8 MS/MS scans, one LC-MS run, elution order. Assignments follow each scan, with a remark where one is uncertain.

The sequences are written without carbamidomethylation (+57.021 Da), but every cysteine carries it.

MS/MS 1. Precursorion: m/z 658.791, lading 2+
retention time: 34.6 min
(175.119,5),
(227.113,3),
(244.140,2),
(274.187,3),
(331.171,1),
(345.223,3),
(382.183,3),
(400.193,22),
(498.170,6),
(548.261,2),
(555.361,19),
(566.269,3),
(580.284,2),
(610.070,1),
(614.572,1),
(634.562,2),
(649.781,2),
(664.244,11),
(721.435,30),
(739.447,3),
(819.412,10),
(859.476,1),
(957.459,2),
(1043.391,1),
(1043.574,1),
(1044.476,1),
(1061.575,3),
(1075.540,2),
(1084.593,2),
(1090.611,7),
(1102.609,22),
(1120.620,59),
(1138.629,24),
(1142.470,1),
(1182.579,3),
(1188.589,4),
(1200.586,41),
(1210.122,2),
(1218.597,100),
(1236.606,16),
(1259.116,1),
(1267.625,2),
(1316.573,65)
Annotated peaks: y1 +R at 175.119 | y7 at 819.412 | b2 +RS at 244.140 | b3 +S at 331.171 | b4 +S(+79.97) at 498.170 | b10 at 1142.470 | b2-NH3 at 227.113 | b4-H3PO4 at 400.193 | prec-H2O 2+ at 649.781 | prec at 1316.573
Leading candidate: RSSS(+79.97)GLCVSQR
Assignment confidence: 0.85
Not ruled out: something unlisted, 0.15
Chemical formula: C47H86N19O21PS
Protein match: PC4 and SFRS1-interacting protein-like isoform X1 (LOC113041661, A0A6P6J9L6)

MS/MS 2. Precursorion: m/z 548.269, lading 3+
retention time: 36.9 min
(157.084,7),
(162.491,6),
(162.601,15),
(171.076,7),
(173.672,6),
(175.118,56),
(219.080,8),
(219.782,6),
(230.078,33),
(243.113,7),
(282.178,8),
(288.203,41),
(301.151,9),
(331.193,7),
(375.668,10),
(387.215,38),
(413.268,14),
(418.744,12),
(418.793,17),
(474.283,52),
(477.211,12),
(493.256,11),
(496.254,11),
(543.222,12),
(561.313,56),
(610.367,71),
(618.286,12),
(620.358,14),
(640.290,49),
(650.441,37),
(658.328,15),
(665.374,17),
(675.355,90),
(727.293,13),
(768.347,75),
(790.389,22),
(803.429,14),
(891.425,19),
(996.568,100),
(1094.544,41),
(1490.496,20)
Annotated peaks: y1 +R at 175.118 | y2 +I at 288.203 | y3 +W at 474.283 | y4 +S at 561.313 | y5 +N at 675.355 | y6 +D at 790.389 | y7 +T at 891.425 | y5-NH3 at 658.328
Leading candidate: KKTS(+79.97)LNTDNSWIR
Assignment confidence: 0.60
Not ruled out: KKT(+79.97)SLNTDNSWIR, 0.30; KKTSLNT(+79.97)DNSWIR, 0.05

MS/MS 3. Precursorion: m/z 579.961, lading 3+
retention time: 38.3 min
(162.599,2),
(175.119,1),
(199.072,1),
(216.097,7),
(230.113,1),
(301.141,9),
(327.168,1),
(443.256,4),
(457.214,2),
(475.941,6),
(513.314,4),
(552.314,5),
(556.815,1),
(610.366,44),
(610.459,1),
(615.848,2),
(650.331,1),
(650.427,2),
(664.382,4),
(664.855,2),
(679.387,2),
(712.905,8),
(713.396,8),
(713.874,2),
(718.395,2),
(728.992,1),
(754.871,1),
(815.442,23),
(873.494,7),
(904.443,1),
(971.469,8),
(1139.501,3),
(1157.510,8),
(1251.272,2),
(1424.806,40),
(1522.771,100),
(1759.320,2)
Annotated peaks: y1 +R at 175.119 | y5 at 513.314 | y6 +P at 610.366 | y9 +PPS(+79.97) at 971.469 | y14 at 1522.771 | b2 +TN at 216.097 | y7-H3PO4 at 679.387 | y9-H3PO4 at 873.494 | y12-H3PO4 2+ at 615.848 | y13-H3PO4 2+ at 664.382 | y14-H3PO4 at 1424.806 | y14-H3PO4 2+ at 712.905 | b2-NH3 at 199.072 | int TQ at 230.113 | int PTQ at 327.168 | int PPTQK at 552.314
Leading candidate: TNPPTQKPPS(+79.97)PPLAGR
Assignment confidence: 0.99
Chemical formula: C73H121N22O25P
Protein match: Abl interactor 1-like isoform X1 (LOC113065988, A0A6P6MAF6)

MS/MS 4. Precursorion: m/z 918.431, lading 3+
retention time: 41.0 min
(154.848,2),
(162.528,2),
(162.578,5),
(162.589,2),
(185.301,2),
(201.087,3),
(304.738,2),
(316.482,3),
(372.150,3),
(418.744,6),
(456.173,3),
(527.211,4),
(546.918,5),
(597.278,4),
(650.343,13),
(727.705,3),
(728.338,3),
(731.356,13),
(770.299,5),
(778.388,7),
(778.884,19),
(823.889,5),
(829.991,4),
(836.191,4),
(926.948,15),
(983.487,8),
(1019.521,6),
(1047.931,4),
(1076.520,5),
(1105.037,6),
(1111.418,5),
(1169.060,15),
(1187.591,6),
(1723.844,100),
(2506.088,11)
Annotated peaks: y7 at 731.356 | y12 at 1187.591 | y16 2+ at 778.388 | y18 +PA at 1723.844 | y19 2+ +E at 926.948 | y20 2+ +I at 983.487 | y22 2+ +DA at 1076.520 | y23 2+ +G at 1105.037 | y25 2+ +GA at 1169.060 | b27 at 2506.088 | b5-H2O at 456.173 | b6-H2O at 527.211 | b9-H2O at 770.299 | int EA at 201.087
Leading candidate: ESEAGAGDAIEPAPAAEGEAAKPEGEATK
Assignment confidence: 0.90
Chemical formula: C114H181N31O48
Protein match: MARCKS-related protein-like (LOC113119555, A0A6P6RHG6)

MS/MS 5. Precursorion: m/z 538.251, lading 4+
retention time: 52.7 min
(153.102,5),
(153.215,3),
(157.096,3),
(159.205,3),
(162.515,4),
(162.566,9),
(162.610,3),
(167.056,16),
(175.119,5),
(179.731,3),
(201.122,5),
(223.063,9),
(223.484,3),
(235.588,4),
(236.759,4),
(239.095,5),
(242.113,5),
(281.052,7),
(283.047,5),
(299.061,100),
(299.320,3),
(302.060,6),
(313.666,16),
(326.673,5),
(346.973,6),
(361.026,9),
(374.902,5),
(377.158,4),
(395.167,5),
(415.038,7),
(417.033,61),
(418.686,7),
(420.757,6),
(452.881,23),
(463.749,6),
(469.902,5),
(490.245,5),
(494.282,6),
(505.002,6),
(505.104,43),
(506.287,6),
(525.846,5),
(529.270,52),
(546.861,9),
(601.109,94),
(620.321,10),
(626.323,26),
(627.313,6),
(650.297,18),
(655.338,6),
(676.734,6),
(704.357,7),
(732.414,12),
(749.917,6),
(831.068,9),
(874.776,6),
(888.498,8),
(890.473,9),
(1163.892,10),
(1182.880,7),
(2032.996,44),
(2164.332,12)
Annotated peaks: y1 +R at 175.119 | y4 +PQE at 529.270 | y5 +P at 626.323 | y5 2+ at 313.666 | b3 +EQH at 395.167 | b8 2+ at 463.749 | y13-H3PO4 2+ at 704.357 | b3-H2O at 377.158 | b4-H2O at 490.245
Leading candidate: EQHIHPALCGSLT(+79.97)PPQER
Assignment confidence: 0.65
Not ruled out: EQHIHPALCGS(+79.97)LTPPQER, 0.25

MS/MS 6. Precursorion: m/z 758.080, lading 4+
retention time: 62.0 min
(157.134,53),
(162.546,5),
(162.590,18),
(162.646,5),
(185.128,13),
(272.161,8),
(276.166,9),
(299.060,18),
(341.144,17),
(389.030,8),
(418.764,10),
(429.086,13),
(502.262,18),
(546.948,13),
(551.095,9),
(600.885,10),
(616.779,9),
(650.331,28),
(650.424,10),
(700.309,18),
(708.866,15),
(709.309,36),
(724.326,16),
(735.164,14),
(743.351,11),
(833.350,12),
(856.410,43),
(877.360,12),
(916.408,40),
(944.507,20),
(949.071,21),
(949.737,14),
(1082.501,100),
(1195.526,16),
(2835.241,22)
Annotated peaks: y2 +TR at 276.166 | y4 +PE at 502.262 | y7 +PQE at 856.410 | y9 +PE at 1082.501 | y23 3+ at 949.071 | b2 +AL at 185.128 | b3 +S at 272.161 | a2 at 157.134
Leading candidate: ALSMYQEHVETAKT(+79.97)PT(+79.97)PEPQEPETR
Assignment confidence: 0.45
Not ruled out: ALSMYQEHVET(+79.97)AKT(+79.97)PTPEPQEPETR, 0.10; ALSMYQEHVET(+79.97)AKTPT(+79.97)PEPQEPETR, 0.10; ALSMY(+79.97)QEHVETAKT(+79.97)PTPEPQEPETR, 0.10; something unlisted, 0.25

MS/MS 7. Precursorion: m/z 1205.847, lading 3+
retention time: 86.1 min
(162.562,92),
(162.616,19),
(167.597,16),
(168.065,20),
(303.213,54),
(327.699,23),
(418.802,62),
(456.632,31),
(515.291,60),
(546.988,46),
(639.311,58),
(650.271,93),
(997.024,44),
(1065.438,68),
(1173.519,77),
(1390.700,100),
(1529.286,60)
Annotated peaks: y2 +KR at 303.213 | y4 +PD at 515.291 | b12 2+ at 639.311 | b13 +I at 1390.700
Leading candidate: MLPHAPGVQM(+15.99)QAIPEDAVQEDS(+79.97)GDEEDDPDKR
Assignment confidence: 0.35
Not ruled out: M(+15.99)LPHAPGVQMQAIPEDAVQEDS(+79.97)GDEEDDPDKR, 0.25; something unlisted, 0.40

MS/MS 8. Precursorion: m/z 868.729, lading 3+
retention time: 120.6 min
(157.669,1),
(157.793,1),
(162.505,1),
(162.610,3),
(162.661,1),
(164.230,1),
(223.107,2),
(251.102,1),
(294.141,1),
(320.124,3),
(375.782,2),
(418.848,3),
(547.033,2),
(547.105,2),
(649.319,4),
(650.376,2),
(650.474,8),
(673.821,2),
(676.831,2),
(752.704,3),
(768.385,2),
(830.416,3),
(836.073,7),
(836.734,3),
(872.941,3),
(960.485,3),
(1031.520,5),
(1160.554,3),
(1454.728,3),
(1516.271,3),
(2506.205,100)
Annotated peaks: y8 at 960.485 | y9 +A at 1031.520 | y10 +E at 1160.554 | y11 2+ +H at 649.319 | b2 +SY at 251.102 | b3-H3PO4 at 320.124 | b12-H3PO4 2+ at 673.821 | a2 at 223.107 | prec-H3PO4 3+ at 836.073
Leading candidate: SYS(+79.97)EAKDIIGYHEAEIEALEEK
Assignment confidence: 0.80
Not ruled out: S(+79.97)YSEAKDIIGYHEAEIEALEEK, 0.05; something unlisted, 0.15
Protein match: Golgin subfamily A member 4-like isoform X1 (LOC113092655, A0A6P6NZV8)

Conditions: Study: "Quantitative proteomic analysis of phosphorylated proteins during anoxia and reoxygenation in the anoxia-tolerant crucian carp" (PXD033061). The sample was sourced from Carassius carassius. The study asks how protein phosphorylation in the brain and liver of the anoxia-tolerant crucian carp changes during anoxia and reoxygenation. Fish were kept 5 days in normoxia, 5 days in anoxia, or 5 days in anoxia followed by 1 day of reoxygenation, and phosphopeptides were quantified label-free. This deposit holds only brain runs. The sample: material: brain; extract: phosphopeptides (TiO2 enrichment). Digested with trypsin. Spectra were acquired on Q Exactive.